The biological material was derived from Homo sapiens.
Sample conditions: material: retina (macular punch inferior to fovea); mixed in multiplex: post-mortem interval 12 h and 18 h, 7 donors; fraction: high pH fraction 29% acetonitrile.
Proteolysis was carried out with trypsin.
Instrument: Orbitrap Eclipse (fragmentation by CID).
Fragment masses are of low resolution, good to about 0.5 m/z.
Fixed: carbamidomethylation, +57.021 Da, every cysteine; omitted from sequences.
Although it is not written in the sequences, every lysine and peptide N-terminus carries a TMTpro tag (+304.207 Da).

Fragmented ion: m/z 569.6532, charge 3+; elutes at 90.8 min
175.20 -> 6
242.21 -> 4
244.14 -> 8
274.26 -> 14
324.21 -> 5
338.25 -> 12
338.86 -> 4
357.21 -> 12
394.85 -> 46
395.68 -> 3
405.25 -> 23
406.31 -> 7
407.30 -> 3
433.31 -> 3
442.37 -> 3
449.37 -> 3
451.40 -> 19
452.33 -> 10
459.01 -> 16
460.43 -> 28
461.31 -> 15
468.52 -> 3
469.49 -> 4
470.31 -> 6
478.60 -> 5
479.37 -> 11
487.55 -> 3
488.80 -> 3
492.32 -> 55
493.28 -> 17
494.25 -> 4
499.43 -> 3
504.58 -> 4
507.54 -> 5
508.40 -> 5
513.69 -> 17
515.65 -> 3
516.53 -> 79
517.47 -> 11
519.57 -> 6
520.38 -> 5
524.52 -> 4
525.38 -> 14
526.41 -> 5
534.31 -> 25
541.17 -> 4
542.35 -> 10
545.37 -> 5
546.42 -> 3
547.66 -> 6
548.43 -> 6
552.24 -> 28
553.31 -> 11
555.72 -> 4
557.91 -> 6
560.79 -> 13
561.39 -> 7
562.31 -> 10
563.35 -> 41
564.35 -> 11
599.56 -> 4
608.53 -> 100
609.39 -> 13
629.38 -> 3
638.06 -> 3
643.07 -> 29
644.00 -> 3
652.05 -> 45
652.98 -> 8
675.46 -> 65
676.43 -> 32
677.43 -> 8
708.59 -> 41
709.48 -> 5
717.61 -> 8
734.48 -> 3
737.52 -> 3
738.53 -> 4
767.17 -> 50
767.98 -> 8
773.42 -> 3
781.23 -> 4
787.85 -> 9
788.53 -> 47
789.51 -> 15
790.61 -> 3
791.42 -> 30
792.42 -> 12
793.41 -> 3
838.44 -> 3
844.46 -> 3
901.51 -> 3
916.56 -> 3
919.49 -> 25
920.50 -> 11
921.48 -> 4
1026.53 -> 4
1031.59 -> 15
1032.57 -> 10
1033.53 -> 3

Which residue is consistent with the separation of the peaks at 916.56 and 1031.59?
The gap equals 115.03 and corresponds to aspartate (D), which has a residue mass of 115.03.

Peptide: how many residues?
12 amino acid residues.

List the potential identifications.
- QEIIQDLASMVR, probability 0.98

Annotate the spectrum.
175.20 → y1
274.26 → y2
405.25 → y3
492.32 → y4
563.35 → y5
791.42 → y7
919.49 → y8
460.43 → y8^2+
638.06 → y11^2+
433.31 → b1
562.31 → b2
675.46 → b3
788.53 → b4
394.85 → b4^2+
916.56 → b5
459.01 → b5^2+
1031.59 → b6
516.53 → b6^2+
608.53 → b8^2+
652.05 → b9^2+
717.61 → b10^2+
767.17 → b11^2+
451.40 → y8-H2O^2+
643.07 → b9-H2O^2+
708.59 → b10-H2O^2+
534.31 → a2
406.31 → y3 isotope
493.28 → y4 isotope
564.35 → y5 isotope
789.51 → b4 isotope
792.42 → y7 isotope
920.50 → y8 isotope